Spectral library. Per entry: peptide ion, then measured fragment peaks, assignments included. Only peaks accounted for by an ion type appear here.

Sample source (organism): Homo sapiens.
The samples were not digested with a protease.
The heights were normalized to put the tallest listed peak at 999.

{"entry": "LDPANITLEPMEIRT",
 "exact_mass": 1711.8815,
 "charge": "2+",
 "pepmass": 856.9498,
 "masses": [283.139, 389.248, 511.253, 742.879, 746.388, 875.435, 988.521, 1089.556, 1316.679],
 "heights": [272, 173, 213, 229, 655, 445, 417, 999, 262],
 "ann": ["int(PAN)", "y3", "b5", "y13^2+", "y6", "y7", "y8", "y9", "y11"]}
Est. probability: 99%

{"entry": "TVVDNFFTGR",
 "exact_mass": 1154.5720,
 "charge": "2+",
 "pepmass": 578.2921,
 "masses": [120.081, 173.129, 201.124, 480.256, 627.328, 741.365, 856.385, 955.458],
 "heights": [94, 991, 463, 230, 112, 267, 578, 999],
 "ann": ["immonium F", "a2", "b2", "y4", "y5", "y6", "y7", "y8"]}
Est. probability: 99%

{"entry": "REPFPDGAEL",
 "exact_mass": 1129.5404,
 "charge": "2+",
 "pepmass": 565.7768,
 "masses": [120.080, 129.066, 132.102, 173.092, 201.086, 243.134, 261.145, 270.108, 286.152, 470.186, 502.280, 530.270, 742.358, 799.371, 870.406, 999.461],
 "heights": [183, 57, 310, 73, 69, 551, 111, 64, 67, 126, 142, 502, 246, 731, 999, 768],
 "ann": ["immonium F", "int(GA)", "y1", "int(AE-CO)", "int(AE)", "y2-H2O", "y2", "int(PDG)", "b2", "int(PDGAE)", "a4", "b4", "b6", "b7", "b8", "b9"]}
Est. probability: 99%

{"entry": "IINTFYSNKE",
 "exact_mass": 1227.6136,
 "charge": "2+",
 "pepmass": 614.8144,
 "masses": [120.079, 136.075, 148.060, 188.101, 199.181, 216.098, 227.175, 276.154, 330.178, 341.217, 363.164, 390.201, 424.258, 442.266, 477.228, 492.725, 532.281, 606.308, 640.296, 787.360, 888.406, 984.452, 985.429, 1002.446, 1115.531],
 "heights": [84, 82, 32, 38, 895, 80, 303, 92, 42, 108, 80, 57, 56, 42, 151, 47, 170, 63, 204, 161, 167, 134, 207, 999, 110],
 "ann": ["immonium F", "immonium Y", "y1", "int(NT-CO)", "a2", "int(NT)", "b2", "y2", "int(SNK)", "b3", "int(NTF)", "y3", "b4-H2O", "b4", "y4", "y8-H2O^2+", "b9-H2O^2+", "precursor-NH3^2+", "y5", "y6", "y7", "y8-H2O", "y8-NH3", "y8", "y9"]}
Est. probability: 99%

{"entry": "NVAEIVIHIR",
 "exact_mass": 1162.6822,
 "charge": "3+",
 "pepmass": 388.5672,
 "masses": [175.119, 186.124, 214.118, 269.674, 288.203, 314.172, 425.261, 440.270, 475.789, 538.345, 637.414, 750.496, 861.529],
 "heights": [133, 794, 120, 94, 169, 175, 662, 50, 47, 732, 999, 687, 368],
 "ann": ["y1", "a2", "b2", "y4^2+", "y2", "int(AEI)", "y3", "y7^2+", "y8^2+", "y4", "y5", "y6", "y7-H2O"]}
Est. probability: 99%